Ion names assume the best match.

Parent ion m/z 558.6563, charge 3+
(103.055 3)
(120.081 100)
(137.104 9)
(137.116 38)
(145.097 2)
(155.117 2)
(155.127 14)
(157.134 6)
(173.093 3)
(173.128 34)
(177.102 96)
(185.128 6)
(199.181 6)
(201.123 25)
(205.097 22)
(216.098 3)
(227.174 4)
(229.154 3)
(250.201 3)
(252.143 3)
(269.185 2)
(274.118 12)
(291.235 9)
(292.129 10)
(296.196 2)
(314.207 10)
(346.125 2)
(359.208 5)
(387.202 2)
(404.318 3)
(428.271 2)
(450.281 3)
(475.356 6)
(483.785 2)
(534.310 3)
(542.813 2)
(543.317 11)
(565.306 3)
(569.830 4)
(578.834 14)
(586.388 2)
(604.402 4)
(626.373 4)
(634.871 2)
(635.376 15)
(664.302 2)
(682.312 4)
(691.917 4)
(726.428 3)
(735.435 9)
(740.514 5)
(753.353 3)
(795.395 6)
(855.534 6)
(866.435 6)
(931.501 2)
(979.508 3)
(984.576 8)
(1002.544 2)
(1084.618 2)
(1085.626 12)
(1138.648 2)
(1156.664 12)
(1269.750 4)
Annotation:
m/z 120.081: imm(F)
m/z 137.116: y1-H2O
m/z 145.097: int(AT-CO)
m/z 155.127: y1
m/z 157.134: int(LA-CO)
m/z 173.093: int(AT)
m/z 173.128: int(SL-CO)
m/z 177.102: a2
m/z 185.128: int(LA)
m/z 199.181: int(LL-CO)
m/z 201.123: int(SL)
m/z 205.097: b2
m/z 227.174: int(LL)
m/z 250.201: int(LK[+8.0142])
m/z 252.143: int(DK[+8.0142])
m/z 274.118: b3-H2O
m/z 291.235: y2
m/z 292.129: b3
m/z 296.196: int(SLL-H2O)
m/z 314.207: int(SLL)
m/z 346.125: int(TED)
m/z 387.202: b4-H2O
m/z 404.318: y3
m/z 428.271: y7++
m/z 450.281: int(K[+8.0142]EAL)
m/z 475.356: y4
m/z 483.785: y8-H2O++
m/z 534.310: y9-H2O++
m/z 543.317: y9++
m/z 569.830: y10-H2O++
m/z 578.834: y10++
m/z 586.388: y5-H2O
m/z 604.402: y5
m/z 626.373: y11-H2O++
m/z 635.376: y11++
m/z 691.917: y12++
m/z 726.428: y13-H2O++
m/z 735.435: y13++
m/z 740.514: y6
m/z 855.534: y7
m/z 984.576: y8
m/z 1085.626: y9
m/z 1138.648: y10-H2O
m/z 1156.664: y10
m/z 1269.750: y11
Candidate: GFSLLATEDK[+8.0142]EALK[+8.0142]K[+8.0142] (high)
Formula: C56[13C]18H124N12[15N]6O24
Monoisotopic mass: 1672.9462 Da
Mass error: +0.5 ppm
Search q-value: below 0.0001
Source protein: Poly [ADP-ribose] polymerase 1 (PARP1, P09874)
Position in protein: 183-197
Residues the ladder does not order: G1-F2

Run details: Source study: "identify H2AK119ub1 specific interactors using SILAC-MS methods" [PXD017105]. Organism of origin: Homo sapiens. Conditions of this sample: strain: HEK293T; material: nuclear extract pull-down; extract: mononucleosome pull-down, in-gel digest; bait: H2AK119ub1 mononucleosome and unmodified H2A mononucleosome mixed. Protease: trypsin. Acquired on Q Exactive with HCD.